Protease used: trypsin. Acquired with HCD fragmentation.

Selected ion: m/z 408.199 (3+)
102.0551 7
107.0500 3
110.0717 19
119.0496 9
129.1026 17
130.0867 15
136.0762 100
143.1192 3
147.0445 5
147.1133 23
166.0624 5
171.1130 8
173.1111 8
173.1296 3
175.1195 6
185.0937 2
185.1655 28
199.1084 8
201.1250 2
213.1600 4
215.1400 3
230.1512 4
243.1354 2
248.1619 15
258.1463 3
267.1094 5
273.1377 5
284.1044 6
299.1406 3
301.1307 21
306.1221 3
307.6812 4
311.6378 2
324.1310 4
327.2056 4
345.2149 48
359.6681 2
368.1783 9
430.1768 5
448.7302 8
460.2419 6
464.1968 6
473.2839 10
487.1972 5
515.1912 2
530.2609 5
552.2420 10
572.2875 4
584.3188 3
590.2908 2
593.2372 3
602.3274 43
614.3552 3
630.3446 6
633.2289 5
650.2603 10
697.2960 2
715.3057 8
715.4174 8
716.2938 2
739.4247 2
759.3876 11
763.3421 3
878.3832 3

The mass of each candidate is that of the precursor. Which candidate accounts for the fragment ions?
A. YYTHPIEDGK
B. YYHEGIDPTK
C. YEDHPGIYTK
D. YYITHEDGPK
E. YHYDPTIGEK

The answer is B, YYHEGIDPTK.

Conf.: 99%
Peak labels:
immonium E: 102.0551
immonium H: 110.0717
y_1-H2O+: 129.1026
y_1-NH3+: 130.0867
immonium Y: 136.0762
int. GI-CO: 143.1192
y_1+: 147.1133
int. GI: 171.1130
y_3++: 173.1111
int. PT: 199.1084
y_2-H2O+: 230.1512
y_2+: 248.1619
int. HE: 267.1094
int. YH-CO: 273.1377
a_2+: 299.1406
int. YH: 301.1307
int. HEG-H2O: 306.1221
int. HEG: 324.1310
y_3-H2O+: 327.2056
y_3+: 345.2149
int. YHE: 430.1768
y_8++: 448.7302
y_4+: 460.2419
b_3+: 464.1968
int. YHEG: 487.1972
y_9++: 530.2609
b_4+: 593.2372
y_6+: 630.3446
b_5+: 650.2603
y_7+: 759.3876
b_6+: 763.3421